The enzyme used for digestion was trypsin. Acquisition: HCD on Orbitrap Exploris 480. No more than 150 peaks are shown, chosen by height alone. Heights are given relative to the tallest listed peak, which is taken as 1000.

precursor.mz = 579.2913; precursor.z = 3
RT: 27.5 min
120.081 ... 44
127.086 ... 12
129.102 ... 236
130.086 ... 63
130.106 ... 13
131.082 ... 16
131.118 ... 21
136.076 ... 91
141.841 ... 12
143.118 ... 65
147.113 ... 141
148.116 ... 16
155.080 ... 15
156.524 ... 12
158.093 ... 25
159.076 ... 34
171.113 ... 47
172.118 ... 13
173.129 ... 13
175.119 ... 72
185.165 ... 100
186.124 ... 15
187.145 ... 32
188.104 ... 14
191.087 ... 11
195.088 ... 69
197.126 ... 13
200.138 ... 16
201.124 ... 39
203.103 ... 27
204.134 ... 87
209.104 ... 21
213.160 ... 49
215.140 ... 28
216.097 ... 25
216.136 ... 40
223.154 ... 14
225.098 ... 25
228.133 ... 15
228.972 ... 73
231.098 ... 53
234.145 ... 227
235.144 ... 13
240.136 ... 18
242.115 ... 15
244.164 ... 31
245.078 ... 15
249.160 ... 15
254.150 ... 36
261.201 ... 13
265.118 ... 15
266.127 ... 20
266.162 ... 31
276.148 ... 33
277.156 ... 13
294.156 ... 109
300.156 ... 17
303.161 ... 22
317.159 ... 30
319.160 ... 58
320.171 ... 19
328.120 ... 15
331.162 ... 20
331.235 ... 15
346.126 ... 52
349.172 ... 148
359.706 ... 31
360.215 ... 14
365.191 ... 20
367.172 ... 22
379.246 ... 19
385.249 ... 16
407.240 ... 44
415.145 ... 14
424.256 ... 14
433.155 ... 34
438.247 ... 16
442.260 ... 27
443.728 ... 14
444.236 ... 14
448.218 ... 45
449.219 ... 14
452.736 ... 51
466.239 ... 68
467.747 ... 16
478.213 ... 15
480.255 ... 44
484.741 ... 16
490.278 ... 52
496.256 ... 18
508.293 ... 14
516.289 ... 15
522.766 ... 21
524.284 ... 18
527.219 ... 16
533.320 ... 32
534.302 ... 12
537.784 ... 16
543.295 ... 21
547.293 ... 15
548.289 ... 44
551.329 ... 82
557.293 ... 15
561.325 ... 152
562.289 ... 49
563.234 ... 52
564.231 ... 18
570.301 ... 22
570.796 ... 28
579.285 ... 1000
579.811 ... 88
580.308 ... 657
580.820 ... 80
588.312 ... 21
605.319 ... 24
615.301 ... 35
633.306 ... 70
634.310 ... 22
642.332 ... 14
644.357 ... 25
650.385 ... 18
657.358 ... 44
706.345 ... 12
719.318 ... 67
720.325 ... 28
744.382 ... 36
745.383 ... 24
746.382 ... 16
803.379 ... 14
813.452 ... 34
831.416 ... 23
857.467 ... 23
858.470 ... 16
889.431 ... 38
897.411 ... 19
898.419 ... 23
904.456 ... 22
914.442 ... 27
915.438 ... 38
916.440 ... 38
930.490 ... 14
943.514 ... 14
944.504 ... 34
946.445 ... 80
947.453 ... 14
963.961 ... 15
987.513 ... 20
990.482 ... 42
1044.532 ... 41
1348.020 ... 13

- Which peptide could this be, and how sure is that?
  1. ASIHSHITGLGVDEN[Deamidated]GK	very high

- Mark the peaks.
  129.102	y1-H2O
130.086	y1-NH3
130.106	y1-H2O+i
131.082	a2
147.113	y1
148.116	y1+i
159.076	b2
186.124	y2-H2O
204.134	y2
228.133	int. GLG
244.164	a3
254.150	b3-H2O
317.159	b6(2+)
319.160	y3
443.728	b9-H2O(2+)
452.736	b9(2+)
496.256	b5
537.784	b11(2+)
563.234	y5
605.319	a6
615.301	b6-H2O
633.306	b6
634.310	b6+i
719.318	y7
720.325	y7+i
889.431	y9
904.456	b9
990.482	y10

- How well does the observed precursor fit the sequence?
  The computed m/z is 579.2918; the error is therefore -0.9 ppm.

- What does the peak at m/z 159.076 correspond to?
  Peak at m/z 159.076, assigned b2: the first 2 residues (AS), charge 1+.